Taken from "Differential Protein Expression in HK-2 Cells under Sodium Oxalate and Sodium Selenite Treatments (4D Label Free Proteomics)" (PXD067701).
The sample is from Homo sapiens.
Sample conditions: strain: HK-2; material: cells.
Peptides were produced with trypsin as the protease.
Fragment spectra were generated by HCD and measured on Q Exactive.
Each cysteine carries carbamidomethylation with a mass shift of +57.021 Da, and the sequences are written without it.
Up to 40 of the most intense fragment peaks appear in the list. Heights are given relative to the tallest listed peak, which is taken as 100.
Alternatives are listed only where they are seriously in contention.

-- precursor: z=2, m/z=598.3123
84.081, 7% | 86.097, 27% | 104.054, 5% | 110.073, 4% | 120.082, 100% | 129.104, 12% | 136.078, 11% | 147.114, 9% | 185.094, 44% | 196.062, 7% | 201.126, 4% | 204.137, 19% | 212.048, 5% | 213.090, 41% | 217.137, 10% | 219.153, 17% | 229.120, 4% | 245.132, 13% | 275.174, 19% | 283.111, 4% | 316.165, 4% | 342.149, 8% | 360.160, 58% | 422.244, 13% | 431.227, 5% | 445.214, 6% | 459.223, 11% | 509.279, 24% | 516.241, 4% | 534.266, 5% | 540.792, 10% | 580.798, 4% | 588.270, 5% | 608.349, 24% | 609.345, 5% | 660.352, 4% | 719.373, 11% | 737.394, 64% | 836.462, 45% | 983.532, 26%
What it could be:
1) DPFVEVSFAGK 99%
PTMs: none | Formula: C56H82N12O17 | Explained intensity: 83% | Bond coverage: 10 of 10 | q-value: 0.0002 | Termini: one end was not made by the enzyme | Residues whose order the peaks leave open: none
Peak labels:
84.081 → K-NH3 immonium
120.082 → F immonium
129.104 → y1-H2O
147.114 → y1
185.094 → a2
201.126 → internal VE-CO
204.137 → y2
213.090 → b2
217.137 → internal PF-CO
229.120 → internal VE
245.132 → internal PF
275.174 → y3
342.149 → b3-H2O
360.160 → b3
422.244 → y4
459.223 → b4
509.279 → y5
540.792 → y10^2+
588.270 → b5
608.349 → y6
719.373 → y7-H2O
737.394 → y7
836.462 → y8
983.532 → y9